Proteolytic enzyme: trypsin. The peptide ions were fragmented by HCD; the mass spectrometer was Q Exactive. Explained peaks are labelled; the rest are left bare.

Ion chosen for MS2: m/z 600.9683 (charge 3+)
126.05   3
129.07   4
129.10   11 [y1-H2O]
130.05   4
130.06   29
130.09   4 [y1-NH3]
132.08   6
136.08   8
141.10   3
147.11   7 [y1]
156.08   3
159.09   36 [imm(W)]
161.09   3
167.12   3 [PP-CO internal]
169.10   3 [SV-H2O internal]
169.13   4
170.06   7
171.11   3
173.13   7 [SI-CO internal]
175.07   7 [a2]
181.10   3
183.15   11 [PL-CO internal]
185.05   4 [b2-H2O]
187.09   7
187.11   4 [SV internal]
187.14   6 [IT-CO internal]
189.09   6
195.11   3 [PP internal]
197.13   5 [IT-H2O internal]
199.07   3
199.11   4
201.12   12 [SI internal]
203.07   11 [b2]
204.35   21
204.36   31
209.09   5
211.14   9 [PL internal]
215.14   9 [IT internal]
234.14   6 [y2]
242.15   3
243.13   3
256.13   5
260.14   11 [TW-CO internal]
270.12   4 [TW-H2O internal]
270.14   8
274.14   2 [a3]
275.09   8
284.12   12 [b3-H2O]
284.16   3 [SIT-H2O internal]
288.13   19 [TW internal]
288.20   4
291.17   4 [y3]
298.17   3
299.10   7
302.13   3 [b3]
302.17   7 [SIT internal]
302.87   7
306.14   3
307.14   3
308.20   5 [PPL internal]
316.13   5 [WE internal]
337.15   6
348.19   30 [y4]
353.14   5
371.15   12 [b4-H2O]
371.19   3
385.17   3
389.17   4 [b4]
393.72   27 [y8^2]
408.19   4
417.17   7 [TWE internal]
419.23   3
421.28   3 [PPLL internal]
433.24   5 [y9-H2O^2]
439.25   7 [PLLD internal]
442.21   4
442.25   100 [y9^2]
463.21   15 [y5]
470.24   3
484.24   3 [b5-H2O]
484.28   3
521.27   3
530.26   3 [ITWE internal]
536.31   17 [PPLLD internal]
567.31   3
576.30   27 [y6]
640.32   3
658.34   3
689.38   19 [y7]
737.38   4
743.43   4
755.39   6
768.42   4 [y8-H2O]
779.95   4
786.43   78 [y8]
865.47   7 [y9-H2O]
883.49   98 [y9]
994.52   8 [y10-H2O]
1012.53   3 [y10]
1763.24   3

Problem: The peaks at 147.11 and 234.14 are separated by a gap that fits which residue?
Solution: Between the peaks lies a gap of 87.03, matching serine (S), for which the residue mass is 87.03.

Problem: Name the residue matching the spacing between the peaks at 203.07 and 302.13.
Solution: Subtraction gives 99.06, which matches the residue mass of valine (V) (99.07).

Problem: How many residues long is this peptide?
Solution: Residues: 17.

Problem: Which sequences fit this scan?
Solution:
1) DSVSITWEPPLLDGGSK (99%)